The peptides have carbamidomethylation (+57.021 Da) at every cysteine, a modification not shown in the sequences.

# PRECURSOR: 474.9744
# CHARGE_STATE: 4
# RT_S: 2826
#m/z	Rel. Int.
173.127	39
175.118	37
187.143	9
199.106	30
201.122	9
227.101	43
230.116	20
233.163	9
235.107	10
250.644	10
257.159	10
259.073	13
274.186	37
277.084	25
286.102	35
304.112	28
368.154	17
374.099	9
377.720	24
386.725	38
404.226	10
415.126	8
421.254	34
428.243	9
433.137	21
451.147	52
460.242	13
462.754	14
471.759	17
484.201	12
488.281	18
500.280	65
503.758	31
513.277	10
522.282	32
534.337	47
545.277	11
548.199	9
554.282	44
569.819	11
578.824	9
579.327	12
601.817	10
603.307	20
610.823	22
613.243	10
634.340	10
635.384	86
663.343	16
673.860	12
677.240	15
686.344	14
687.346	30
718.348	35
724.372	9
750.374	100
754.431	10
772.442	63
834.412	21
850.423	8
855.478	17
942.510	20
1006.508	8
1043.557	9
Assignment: SSEM(ox)PELTSM(ox)HTLFVR (prob. 99%)
Calculated mass: 1895.8757 Da | Precursor error: -3.8 ppm | Protein: Myeloperoxidase (Mpo, P11247) | Order not shown by the fragments: S1-E3
Peak labels: 175.118 is y1, 199.106 is int PE-CO, 227.101 is int PE, 257.159 is y2-NH3, 259.073 is int EM(ox)-H2O, 274.186 is y2, 277.084 is int EM(ox), 286.102 is b3-H2O, 304.112 is b3, 377.720 is y6-H2O 2+, 386.725 is y6 2+, 404.226 is y3-NH3, 421.254 is y3, 428.243 is y7-CH4SO 2+, 433.137 is b4-H2O, 451.147 is b4, 460.242 is y7 2+, 471.759 is y8-CH4SO 2+, 484.201 is b5-CH4SO, 503.758 is y8 2+, 522.282 is y9-CH4SO 2+, 534.337 is y4, 545.277 is y9-H2O 2+, 548.199 is b5, 554.282 is y9 2+, 578.824 is y10-CH4SO 2+, 579.327 is y10-CH4SO 2+ M+1, 601.817 is y10-H2O 2+, 610.823 is y10 2+, 613.243 is b6-CH4SO, 635.384 is y5, 677.240 is b6, 754.431 is y6-H2O, 772.442 is y6, 855.478 is y7-CH4SO, 942.510 is y8-CH4SO, 1006.508 is y8, 1043.557 is y9-CH4SO

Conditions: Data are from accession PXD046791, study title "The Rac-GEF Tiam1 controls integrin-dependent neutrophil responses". Taxonomy: Mus musculus. Sample conditions: material: neutrophils; treatment: fMLP; bait GST-Rac1-G15A; extract: GST-Rac1-G15A pull-down, high-pH reversed-phase fractions. Enzymatic digestion was performed using trypsin. MS/MS on Orbitrap Fusion Lumos, fragmentation by HCD.